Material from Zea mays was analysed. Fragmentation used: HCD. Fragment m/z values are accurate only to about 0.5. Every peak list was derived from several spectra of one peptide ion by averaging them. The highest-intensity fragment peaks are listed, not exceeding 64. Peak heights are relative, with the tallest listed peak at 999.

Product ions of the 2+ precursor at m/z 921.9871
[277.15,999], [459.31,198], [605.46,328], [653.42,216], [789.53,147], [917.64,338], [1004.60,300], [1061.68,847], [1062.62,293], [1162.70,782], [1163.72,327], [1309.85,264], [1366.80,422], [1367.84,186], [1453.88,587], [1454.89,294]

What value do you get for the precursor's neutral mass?
Multiplying (m/z − 1.00728) by 2 gives a neutral mass of 1841.960 Da.

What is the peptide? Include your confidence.
  EFISGFTGSAGLALITMK, probability 99%

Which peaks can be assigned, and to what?
605.46 -> y5; 789.53 -> y7 +LA; 917.64 -> y9 +AG; 1004.60 -> y10 +S; 1061.68 -> y11 +G; 1162.70 -> y12 +T; 1309.85 -> y13 +F; 1366.80 -> y14 +G; 1453.88 -> y15 +S; 277.15 -> b2 +EF; 459.31 -> b4-18; 653.42 -> a6; 1062.62 -> y11 13C; 1163.72 -> y12 13C; 1367.84 -> y14 13C; 1454.89 -> y15 13C

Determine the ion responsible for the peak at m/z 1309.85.
Ion y13 is the peak at m/z 1309.85: the last 13 residues (FTGSAGLALITMK), charge 1+.